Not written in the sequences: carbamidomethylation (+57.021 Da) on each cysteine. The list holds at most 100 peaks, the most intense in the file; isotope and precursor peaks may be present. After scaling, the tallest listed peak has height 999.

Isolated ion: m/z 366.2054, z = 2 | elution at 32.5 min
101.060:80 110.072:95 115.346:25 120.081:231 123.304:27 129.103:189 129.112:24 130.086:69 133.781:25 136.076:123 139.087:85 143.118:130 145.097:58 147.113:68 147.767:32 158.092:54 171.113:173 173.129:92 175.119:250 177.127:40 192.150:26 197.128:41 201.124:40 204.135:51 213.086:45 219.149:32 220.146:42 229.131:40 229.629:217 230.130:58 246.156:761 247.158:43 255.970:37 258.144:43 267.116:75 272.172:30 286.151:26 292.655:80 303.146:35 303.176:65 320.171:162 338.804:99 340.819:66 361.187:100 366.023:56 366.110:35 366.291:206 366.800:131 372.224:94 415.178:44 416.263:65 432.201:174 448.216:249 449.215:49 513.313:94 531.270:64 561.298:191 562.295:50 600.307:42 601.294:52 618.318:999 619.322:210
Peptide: IGLSDAR (99%)
Modified residues: none; Molecular formula: C30H54N10O11; Intensity explained: 51%; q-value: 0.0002; Protein match: Polymerase delta-interacting protein 3 (Poldip3, Q8BG81); Protein positions: 60-66; Organism: Mus musculus; Stretches of unproven order: none
Identified fragments:
175.119: y1
246.156: y2
361.187: y3
448.216: y4
561.298: y5
618.318: y6
171.113: b2
158.092: y1-17
229.131: y2-17
600.307: y6-18
601.294: y6-17
143.118: a2
173.129: internal LS-28
201.124: internal LS
258.144: internal GLS
129.112: imm R
247.158: y2+i
449.215: y4+i
619.322: y6+i

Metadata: This one is from Mus musculus. Sample conditions: strain: E14 mouse embryonic stem cells; material: cell lysate; genotype: stable expression of human PADI4; extract: cyclic peptide pull-down. The enzyme used for digestion was trypsin. Fragmentation by HCD; spectra measured on Q Exactive.